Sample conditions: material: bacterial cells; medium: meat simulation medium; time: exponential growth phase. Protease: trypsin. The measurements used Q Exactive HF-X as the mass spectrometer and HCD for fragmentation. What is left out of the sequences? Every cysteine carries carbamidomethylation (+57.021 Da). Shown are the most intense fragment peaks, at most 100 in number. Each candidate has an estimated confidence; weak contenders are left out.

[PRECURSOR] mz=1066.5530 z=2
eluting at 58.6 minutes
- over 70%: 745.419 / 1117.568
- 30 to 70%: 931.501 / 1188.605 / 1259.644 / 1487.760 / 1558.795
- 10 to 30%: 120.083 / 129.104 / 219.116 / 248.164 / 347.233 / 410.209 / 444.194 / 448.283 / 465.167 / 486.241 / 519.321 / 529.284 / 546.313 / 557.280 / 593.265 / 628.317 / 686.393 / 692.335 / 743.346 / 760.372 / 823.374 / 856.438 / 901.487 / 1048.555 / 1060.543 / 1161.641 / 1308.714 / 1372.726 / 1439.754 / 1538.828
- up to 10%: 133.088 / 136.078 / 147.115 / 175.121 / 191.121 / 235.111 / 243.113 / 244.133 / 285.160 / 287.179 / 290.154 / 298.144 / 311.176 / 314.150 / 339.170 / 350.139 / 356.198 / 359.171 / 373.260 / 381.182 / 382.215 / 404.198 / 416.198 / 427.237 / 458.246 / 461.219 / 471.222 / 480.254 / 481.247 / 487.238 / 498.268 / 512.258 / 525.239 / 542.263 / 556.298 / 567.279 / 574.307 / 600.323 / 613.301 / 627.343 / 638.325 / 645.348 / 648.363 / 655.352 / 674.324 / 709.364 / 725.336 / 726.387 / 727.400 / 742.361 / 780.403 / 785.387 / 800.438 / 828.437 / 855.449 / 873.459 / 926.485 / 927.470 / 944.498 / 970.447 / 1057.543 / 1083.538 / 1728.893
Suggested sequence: FAANGLADLAAGEWPEATVTK (confidence 0.99)
Mods: none
Neutral mass: 2131.091 Da
Stretches of unproven order: F1-A2
Annotated peaks: y1 = 147.115, y2 = 248.164, y3 = 347.233, y4 = 448.283, y5 = 519.321, y6 = 648.363, y7 = 745.419, y8 = 931.501, y9 = 1060.543, y10 = 1117.568, y11 = 1188.605, y12 = 1259.644, y13 = 1372.726, y14 = 1487.760, y15 = 1558.795, y17 = 1728.893, b2 = 219.116, b3 = 290.154, b4 = 404.198, b5 = 461.219, b6 = 574.307, b7 = 645.348, b8 = 760.372, b9 = 873.459, b10 = 944.498, y1-H2O = 129.104, y17-NH3 2+ = 856.438, b5-NH3 = 444.194, b6-H2O = 556.298, b6-NH3 = 557.280, b7-NH3 = 628.317, b8-H2O = 742.361, b8-NH3 = 743.346, b9-H2O = 855.449, b10-H2O = 926.485, b10-NH3 = 927.470, a2 = 191.121, a6 = 546.313, prec-H2O 2+ = 1057.543, internal ANG = 243.113, internal NGL = 285.160, internal PEA = 298.144, internal AANG = 314.150, internal ANGL = 356.198, F immonium = 120.083